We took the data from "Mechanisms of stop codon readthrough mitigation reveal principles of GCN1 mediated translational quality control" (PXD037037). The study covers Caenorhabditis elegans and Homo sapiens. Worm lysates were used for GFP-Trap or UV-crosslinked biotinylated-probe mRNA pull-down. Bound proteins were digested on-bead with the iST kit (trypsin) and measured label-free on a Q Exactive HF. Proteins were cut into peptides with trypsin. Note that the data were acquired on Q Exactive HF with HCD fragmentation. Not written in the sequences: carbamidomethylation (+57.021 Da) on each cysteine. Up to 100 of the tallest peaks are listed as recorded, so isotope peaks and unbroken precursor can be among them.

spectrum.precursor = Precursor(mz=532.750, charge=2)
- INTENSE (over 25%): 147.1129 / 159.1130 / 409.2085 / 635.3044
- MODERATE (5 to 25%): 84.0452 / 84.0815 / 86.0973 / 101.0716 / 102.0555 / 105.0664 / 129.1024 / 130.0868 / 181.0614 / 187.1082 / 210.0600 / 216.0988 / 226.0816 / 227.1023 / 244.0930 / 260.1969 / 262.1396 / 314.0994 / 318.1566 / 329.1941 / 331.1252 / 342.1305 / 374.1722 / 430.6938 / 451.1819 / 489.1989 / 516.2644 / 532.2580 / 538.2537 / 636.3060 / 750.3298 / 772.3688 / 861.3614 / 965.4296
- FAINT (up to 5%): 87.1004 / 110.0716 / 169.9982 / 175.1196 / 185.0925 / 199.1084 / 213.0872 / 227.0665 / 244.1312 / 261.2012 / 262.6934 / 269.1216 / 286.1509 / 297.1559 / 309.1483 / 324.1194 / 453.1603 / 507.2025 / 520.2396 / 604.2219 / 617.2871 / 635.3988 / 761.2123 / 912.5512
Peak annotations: 147.1129 is y1, 262.1396 is y2, 409.2085 is y3, 538.2537 is y4, 635.3044 is y5, 318.1566 is y5^2, 750.3298 is y6, 965.4296 is y8, 187.1082 is b2, 129.1024 is y1-H2O, 130.0868 is y1-NH3, 244.1312 is y2-H2O, 520.2396 is y4-H2O, 617.2871 is y5-H2O, 309.1483 is y5-H2O^2, 861.3614 is y7-NH3, 430.6938 is y7-H2O^2, 297.1559 is b3-H2O, 159.1130 is a2, 185.0925 is DP-CO internal, 199.1084 is PE-CO internal, 213.0872 is DP internal, 216.0988 is SQ internal, 227.1023 is PE internal, 244.0930 is QD internal, 324.1194 is DPE-H2O internal, 331.1252 is SQD internal, 342.1305 is DPE internal, 374.1722 is PEF internal, 489.1989 is DPEF internal, 84.0452 is Imm-E-H2O, 84.0815 is Imm-K-NH3, 101.0716 is Imm-Q, 102.0555 is Imm-E, 636.3060 is y5 iso1
Candidate: VSQDPEFDK
Conf.: 99%
PTMs: none | Molecular formula: C46H69N11O18 | Theoretical neutral mass: 1063.4822 Da | Intensity explained: 79% | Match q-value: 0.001 | Source protein: NADH dehydrogenase [ubiquinone] 1 beta subcomplex subunit 10 (ndub-10, Q93831) | Residues: 241-249 | Observed mass: 1063.485 Da | Order not fixed by the main ion series: none